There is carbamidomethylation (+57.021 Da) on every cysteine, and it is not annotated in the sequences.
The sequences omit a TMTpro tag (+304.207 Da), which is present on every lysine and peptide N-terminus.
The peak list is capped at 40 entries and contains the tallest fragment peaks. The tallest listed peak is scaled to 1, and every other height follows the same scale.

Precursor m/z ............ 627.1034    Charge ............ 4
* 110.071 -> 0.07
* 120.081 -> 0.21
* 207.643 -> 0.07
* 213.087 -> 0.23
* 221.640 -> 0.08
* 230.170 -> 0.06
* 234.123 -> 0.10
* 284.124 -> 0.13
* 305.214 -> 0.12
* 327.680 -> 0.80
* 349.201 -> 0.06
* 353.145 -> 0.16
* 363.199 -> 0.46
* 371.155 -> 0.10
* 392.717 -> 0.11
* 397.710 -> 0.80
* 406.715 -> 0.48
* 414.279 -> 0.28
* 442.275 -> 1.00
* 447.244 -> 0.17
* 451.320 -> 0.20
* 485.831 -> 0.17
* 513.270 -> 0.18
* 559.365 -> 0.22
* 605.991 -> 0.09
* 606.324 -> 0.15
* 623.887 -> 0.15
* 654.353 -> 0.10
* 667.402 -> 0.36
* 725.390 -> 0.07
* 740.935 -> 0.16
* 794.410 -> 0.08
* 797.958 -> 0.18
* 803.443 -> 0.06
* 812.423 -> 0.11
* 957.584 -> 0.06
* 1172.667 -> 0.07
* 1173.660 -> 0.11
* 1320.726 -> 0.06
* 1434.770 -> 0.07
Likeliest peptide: HPDASVNFSEFSKK
ID confidence: firm
Molecular formula: C95[13C]21H180N22[15N]6O32
Precursor mass error: -0.0 ppm
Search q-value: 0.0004
Protein: High mobility group protein B1 (HMGB1, P09429)
Position in protein: 31-44
Species: Homo sapiens
Precursor neutral mass: 2504.384 Da
Labelled peaks: 442.275 (b1) | 397.710 (b5-H2O^2) | 327.680 (b3^2) | 406.715 (b5^2) | 363.199 (b4^2) | 667.402 (y6^2) | 414.279 (a1) | 213.087 (int. PD) | 559.365 (y4^2) | 120.081 (F immonium) | 451.320 (y1) | 797.958 (y8^2) | 513.270 (b7^2) | 485.831 (y3^2) | 447.244 (b6-H2O^2) | 740.935 (y7^2) | 623.887 (y5^2) | 284.124 (int. PDA) | 305.214 (intact tag) | 812.423 (b5) | 371.155 (int. PDAS) | 654.353 (b3) | 221.640 (b1^2) | 794.410 (b5-H2O) | 725.390 (b4) | 110.071 (H immonium)

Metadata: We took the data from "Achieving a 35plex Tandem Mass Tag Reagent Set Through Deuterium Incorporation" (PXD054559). The sample originates from Homo sapiens. Sample details: material: cells. Digestion of the proteins employed trypsin. Precursors were fragmented using HCD.